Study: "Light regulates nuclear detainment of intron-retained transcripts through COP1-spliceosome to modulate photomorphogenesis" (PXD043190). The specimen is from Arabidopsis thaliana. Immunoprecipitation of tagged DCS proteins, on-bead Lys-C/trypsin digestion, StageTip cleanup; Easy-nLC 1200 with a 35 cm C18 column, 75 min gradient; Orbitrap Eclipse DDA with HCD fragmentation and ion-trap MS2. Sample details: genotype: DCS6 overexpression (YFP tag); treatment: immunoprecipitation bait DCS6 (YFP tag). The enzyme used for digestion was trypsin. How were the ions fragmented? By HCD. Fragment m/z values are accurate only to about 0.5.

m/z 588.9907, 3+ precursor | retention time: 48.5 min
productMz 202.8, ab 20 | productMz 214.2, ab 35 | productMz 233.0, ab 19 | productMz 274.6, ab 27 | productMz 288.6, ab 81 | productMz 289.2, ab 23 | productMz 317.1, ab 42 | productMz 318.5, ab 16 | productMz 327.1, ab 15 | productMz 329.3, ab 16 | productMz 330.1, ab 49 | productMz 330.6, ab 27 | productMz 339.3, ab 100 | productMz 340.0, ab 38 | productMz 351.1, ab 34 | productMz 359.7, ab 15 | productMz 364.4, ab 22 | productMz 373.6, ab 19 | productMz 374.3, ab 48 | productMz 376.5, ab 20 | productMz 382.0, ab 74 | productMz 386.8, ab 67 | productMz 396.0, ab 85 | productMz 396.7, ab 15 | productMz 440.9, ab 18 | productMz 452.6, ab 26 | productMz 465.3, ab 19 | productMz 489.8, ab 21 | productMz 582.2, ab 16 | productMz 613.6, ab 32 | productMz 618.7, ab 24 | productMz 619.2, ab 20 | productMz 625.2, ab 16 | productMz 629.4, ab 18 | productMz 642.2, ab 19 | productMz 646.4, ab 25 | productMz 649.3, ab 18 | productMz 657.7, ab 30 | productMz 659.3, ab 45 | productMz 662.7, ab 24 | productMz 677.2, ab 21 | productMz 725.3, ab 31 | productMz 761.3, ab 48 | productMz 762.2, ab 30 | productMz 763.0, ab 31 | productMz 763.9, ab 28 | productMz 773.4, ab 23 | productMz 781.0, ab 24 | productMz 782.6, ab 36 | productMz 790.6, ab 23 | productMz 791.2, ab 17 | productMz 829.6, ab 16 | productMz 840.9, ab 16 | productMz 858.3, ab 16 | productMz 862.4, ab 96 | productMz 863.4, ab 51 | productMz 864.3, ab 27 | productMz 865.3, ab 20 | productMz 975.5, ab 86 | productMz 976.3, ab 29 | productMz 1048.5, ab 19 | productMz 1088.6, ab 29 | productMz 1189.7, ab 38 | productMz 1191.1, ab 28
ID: GRHPQTILTDIDTGLK
Est. probability: 99%
Modified residues: none
Calculated monoisotopic mass: 1763.9530 Da
Precursor error: -1.5 ppm
Share of listed intensity explained: 46%
Backbone bonds with an ion: 10 of 15
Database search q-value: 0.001
Precursor neutral mass: 1763.950 Da
Order taken from the database: G1-R2, I11-T13, G14-K16
Marked peaks: y(3) at 317.1; y(6) at 646.4; y(7) at 761.3; y(8) at 862.4; y(9) at 975.5; y(10) at 1088.6; y(11) at 1189.7; y(12)^2 at 659.3; b(2) at 214.2; b(3) at 351.1; b(5)^2 at 288.6; b(6) at 677.2; b(6)^2 at 339.3; b(7)^2 at 396.0; b(13)^2 at 725.3; b(7)-NH3 at 773.4; a(6) at 649.3; y(7) M+1 at 762.2; y(8) M+1 at 863.4; y(9) M+1 at 976.3